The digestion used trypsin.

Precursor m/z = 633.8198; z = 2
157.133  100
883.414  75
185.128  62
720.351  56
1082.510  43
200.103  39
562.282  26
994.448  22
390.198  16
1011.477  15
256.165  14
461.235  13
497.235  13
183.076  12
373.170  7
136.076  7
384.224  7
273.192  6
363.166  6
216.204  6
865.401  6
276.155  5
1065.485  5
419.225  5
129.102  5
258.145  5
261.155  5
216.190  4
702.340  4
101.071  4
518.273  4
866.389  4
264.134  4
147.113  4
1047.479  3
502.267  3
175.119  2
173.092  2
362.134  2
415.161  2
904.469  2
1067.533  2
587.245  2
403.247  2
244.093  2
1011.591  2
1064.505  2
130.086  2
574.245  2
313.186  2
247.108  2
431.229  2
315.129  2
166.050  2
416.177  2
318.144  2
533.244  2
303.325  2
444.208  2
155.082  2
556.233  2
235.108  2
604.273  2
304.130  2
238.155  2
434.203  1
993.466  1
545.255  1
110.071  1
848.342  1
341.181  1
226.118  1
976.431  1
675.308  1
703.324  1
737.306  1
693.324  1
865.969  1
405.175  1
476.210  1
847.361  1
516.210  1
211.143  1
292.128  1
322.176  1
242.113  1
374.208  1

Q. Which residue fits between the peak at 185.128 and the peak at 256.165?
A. Peak-to-peak difference 71.037; matches alanine (A), residue mass 71.037.

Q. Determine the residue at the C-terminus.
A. Lysine, written K.

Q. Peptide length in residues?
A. Peptide length = 12 residues.

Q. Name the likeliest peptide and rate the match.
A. AIAQYSATANEK
Assignment confidence: very high

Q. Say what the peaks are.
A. 157.133 = a2 | 883.414 = y8 | 185.128 = b2 | 720.351 = y7 | 1082.510 = y10 | 200.103 = AQ internal | 562.282 = y5 | 994.448 = y9-NH3 | 390.198 = y3 | 1011.477 = y9 | 256.165 = b3 | 461.235 = y4 | 497.235 = y9-H2O++ | 373.170 = y3-NH3 | 136.076 = immonium Y | 384.224 = b4 | 363.166 = AQY internal | 865.401 = y8-H2O | 276.155 = y2 | 1065.485 = y10-NH3 | 129.102 = y1-H2O | 258.145 = y2-H2O | 702.340 = y7-H2O | 101.071 = immonium Q | 866.389 = y8-NH3 | 264.134 = QY-CO internal | 147.113 = y1 | 173.092 = AT internal | 244.093 = NE internal | 1064.505 = y10-H2O | 130.086 = y1-NH3 | 313.186 = IAQ internal | 315.129 = ANE internal | 416.177 = TANE internal | 533.244 = y10-NH3++ | 444.208 = y4-NH3 | 155.082 = AT-H2O internal | 238.155 = b3-H2O | 993.466 = y9-H2O | 545.255 = y5-NH3 | 703.324 = y7-NH3 | 292.128 = QY internal

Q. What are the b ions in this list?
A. b2, b3 and b4.

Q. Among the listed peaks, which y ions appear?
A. y1, y2, y3, y4, y5, y7, y8, y9 and y10.

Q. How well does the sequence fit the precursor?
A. With a calculated m/z of 633.8199, the error comes to -0.1 ppm.

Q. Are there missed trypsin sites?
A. It has none.